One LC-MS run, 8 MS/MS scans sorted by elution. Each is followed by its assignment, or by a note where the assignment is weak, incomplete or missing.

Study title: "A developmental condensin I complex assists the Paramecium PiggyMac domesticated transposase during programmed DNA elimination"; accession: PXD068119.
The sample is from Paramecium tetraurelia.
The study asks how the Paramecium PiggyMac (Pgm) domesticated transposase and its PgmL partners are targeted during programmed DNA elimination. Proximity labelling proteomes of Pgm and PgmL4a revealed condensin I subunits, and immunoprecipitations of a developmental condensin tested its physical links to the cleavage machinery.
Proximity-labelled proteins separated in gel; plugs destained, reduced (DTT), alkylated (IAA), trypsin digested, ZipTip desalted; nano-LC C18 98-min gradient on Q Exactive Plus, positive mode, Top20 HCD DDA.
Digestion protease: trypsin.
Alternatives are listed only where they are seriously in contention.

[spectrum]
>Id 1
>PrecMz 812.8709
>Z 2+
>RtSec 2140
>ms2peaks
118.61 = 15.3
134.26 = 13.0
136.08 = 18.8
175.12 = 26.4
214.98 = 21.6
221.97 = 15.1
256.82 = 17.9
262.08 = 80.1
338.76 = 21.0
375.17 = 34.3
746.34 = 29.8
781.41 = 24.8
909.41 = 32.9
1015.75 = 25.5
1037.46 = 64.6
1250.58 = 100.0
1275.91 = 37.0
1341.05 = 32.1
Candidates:
* M[Oxidation]NINVQYD[Carbamidomethyl]DGQVR - tentative, 40%
* M[Oxidation]NINVQYDD[Carbamidomethyl]GQVR - speculative, 35%
Fragment ions, assuming the first:
ion	m/z
y1 +R	175.12
y6	746.34
y7 +Y	909.41
y8 +Q	1037.46
y10 +NV	1250.58
b2 +M[Oxidation]N	262.08
b3 +I	375.17
Imm-Y	136.08

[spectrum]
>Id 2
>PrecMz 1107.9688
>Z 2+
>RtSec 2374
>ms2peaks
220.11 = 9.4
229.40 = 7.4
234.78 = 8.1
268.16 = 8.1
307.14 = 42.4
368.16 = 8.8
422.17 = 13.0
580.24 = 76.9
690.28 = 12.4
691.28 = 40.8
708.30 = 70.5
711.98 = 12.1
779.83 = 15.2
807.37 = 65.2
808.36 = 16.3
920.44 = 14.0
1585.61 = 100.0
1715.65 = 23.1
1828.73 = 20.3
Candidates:
* LTATNEC[Carbamidomethyl]DC[Carbamidomethyl]TEIVQSADC[Carbamidomethyl]K - good, 90%
Fragment ions:
ion	m/z
y2 +C[Carbamidomethyl]K	307.14
y3 +D	422.17
y5 +SA	580.24
y6 +Q	708.30
y7 +V	807.37
y8 +I	920.44
y13	1585.61
y15 +NE	1828.73
y6-H2O	690.28
y6-NH3	691.28
b3-H2O	268.16

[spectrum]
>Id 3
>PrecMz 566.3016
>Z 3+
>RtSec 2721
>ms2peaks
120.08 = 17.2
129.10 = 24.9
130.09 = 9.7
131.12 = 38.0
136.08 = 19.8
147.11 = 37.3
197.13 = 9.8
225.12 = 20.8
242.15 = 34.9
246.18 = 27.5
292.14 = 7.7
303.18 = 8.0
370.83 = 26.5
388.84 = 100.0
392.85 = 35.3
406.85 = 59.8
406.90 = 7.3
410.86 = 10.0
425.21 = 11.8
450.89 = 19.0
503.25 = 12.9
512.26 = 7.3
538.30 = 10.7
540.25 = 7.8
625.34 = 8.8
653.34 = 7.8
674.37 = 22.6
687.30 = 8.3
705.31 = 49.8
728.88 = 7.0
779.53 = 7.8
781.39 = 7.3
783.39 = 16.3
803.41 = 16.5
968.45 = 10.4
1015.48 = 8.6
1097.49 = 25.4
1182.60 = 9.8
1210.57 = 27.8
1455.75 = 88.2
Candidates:
* IQPH[Carbamidomethyl]TFIEGEEIVK - speculative, 35%
Fragment ions:
ion	m/z
y1 +K	147.11
y2 +V	246.18
y6	674.37
y7 +E	803.41
y12	1455.75
b2 +IQ	242.15
b6	781.39
b8 2+ +IE	512.26
y1-H2O	129.10
y1-NH3	130.09
y13-H2O 2+	783.39
b2-NH3	225.12
b8-H2O 2+	503.25
internal-PH[Carbamidomethyl]TF	540.25
internal-PH[Carbamidomethyl]TFI	653.34
Imm-F	120.08

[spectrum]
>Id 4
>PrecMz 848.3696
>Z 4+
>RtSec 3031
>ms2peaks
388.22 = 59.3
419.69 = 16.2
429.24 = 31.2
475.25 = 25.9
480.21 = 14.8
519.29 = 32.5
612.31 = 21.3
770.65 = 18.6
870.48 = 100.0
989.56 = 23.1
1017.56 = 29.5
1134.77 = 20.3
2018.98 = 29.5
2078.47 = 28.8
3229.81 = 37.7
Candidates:
* ITHPPPLNFPDSEDTDDTDTYQ[Deamidated]DYHSPSGK - tentative, 55%
Fragment ions:
ion	m/z
y4	388.22
y5 +S	475.25
y6 +H	612.31
b8	870.48
b9 +F	1017.56
a9	989.56
internal-PPPLN	519.29

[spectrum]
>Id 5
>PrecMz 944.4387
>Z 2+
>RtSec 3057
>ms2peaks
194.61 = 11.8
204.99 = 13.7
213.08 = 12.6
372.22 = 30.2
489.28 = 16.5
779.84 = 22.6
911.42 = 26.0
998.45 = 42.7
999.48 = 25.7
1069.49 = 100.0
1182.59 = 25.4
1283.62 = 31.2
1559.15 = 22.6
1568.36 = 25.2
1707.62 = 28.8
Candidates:
* FSPDGTTLASGSYDNSIR - good, 90%
Fragment ions:
ion	m/z
y4	489.28
y8	911.42
y9 +S	998.45
y10 +A	1069.49
y11 +L	1182.59
y12 +T	1283.62
internal-PD	213.08

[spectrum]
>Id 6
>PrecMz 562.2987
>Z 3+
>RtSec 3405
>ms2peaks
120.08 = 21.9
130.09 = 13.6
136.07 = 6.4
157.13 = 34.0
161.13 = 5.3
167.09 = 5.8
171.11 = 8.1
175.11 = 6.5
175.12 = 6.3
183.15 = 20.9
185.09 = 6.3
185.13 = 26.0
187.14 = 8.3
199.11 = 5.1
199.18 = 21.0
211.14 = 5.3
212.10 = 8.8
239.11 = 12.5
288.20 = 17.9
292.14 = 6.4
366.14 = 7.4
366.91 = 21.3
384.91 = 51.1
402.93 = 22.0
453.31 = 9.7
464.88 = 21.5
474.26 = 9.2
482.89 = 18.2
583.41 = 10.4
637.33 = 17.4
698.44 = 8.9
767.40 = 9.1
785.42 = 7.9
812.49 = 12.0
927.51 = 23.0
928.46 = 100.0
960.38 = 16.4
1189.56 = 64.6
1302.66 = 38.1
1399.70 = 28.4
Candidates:
* AITPLGGFPH[Carbamidomethyl]YGEIR - fair, 75%
Fragment ions:
ion	m/z
y1 +R	175.12
y2 +I	288.20
y4 +GE	474.26
y5 +Y	637.33
y7 +PH[Carbamidomethyl]	928.46
y10 +GGF	1189.56
y11 +L	1302.66
y12 +P	1399.70
b2 +AI	185.13
a2	157.13
internal-LG	171.11
internal-PL-CO	183.15
internal-TP	199.11
internal-PL	211.14
internal-PH[Carbamidomethyl]	292.14
Imm-F	120.08
Imm-Y	136.07

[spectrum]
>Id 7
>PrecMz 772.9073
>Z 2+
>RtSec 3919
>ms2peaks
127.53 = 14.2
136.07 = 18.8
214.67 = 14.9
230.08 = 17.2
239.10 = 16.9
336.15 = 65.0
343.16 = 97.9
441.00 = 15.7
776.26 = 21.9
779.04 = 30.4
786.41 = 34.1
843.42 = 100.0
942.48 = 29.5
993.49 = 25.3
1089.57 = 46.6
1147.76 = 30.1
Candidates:
* NDLIFVGPSAD[Carbamidomethyl]AIR - speculative, 35%
Fragment ions:
ion	m/z
y7	786.41
y8 +G	843.42
y9 +V	942.48
y10 +F	1089.57
b2 +ND	230.08
b3 +L	343.16

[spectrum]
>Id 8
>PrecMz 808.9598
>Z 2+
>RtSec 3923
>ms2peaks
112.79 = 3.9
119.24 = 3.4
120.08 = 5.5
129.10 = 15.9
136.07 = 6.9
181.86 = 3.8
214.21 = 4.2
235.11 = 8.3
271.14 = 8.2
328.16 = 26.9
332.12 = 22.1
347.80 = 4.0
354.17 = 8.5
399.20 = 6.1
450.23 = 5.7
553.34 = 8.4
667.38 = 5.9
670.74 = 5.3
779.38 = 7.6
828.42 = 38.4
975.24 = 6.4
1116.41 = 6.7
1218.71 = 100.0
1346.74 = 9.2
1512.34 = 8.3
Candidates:
* [Carbamidomethyl]-VNGAPIELVNPAPLR - tentative, 40%
Fragment ions:
ion	m/z
y5	553.34
y6 +N	667.38
y11	1218.71
b2 +[Carbamidomethyl]-VN	271.14
b3 +G	328.16
b4 +A	399.20
a1	129.10